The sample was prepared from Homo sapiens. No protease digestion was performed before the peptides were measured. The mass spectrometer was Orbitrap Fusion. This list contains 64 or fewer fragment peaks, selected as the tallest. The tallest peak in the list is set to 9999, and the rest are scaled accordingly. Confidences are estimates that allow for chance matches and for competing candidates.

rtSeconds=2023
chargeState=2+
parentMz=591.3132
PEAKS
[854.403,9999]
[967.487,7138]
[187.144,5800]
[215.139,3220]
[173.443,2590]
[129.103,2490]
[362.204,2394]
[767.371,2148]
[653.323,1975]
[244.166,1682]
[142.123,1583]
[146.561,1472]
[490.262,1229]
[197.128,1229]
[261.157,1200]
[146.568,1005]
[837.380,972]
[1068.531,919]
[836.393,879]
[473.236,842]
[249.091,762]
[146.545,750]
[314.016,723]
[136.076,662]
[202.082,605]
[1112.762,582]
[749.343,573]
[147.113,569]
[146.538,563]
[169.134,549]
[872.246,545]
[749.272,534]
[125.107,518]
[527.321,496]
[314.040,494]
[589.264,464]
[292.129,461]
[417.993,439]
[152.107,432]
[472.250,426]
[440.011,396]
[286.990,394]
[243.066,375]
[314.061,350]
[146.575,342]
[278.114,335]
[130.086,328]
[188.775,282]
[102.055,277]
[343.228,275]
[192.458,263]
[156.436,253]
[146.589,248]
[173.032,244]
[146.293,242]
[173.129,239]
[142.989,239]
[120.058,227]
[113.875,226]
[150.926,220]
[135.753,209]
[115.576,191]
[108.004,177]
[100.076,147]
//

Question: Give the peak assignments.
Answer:
m/z 147.113: y1
m/z 261.157: y2
m/z 362.204: y3
m/z 490.262: y4
m/z 653.323: y5
m/z 767.371: y6
m/z 854.403: y7
m/z 967.487: y8
m/z 1068.531: y9
m/z 215.139: b2
m/z 129.103: y1-H2O
m/z 130.086: y1-NH3
m/z 472.250: y4-H2O
m/z 473.236: y4-NH3
m/z 836.393: y7-H2O
m/z 837.380: y7-NH3
m/z 197.128: b2-H2O
m/z 187.144: a2
m/z 202.082: SN internal
m/z 278.114: NY internal
m/z 292.129: YQ internal
m/z 136.076: Imm-Y

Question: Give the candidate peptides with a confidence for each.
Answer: LTLSNYQTNK
Match confidence: 0.99